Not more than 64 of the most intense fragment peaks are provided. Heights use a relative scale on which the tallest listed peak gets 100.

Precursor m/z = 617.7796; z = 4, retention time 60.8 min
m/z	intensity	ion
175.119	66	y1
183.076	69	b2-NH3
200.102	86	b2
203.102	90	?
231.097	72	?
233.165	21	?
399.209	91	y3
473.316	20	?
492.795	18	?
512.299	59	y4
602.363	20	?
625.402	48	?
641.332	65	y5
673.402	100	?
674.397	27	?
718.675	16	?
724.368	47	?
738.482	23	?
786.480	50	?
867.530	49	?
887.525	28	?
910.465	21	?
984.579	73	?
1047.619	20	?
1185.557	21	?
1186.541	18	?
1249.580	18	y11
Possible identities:
* AQTEFLDYNHSGM(+15.99)SVMELSHR (low, 55%)
* AQTEFLDYNHSGMSVM(+15.99)ELSHR (very low, 35%)
Neutral mass: 2467.089 Da
Further peaks fit a co-eluting peptide: KGNVILLEPTIAEAVKR/3 at m/z 617.71, with y4 473.316, y5 602.363, b6 625.402, y6 673.402, b7 738.482, y7 786.480, b8 867.530, y8 887.525, y9 984.579

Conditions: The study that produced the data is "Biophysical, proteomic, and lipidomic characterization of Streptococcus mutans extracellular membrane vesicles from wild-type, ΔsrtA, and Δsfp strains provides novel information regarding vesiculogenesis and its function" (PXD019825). Sample species: Streptococcus mutans serotype C. Sample details: material: cytoplasmic membrane; medium: Terleckyj defined medium; genotype: sfp deletion. Enzyme: trypsin. MS/MS acquired on Q Exactive HF.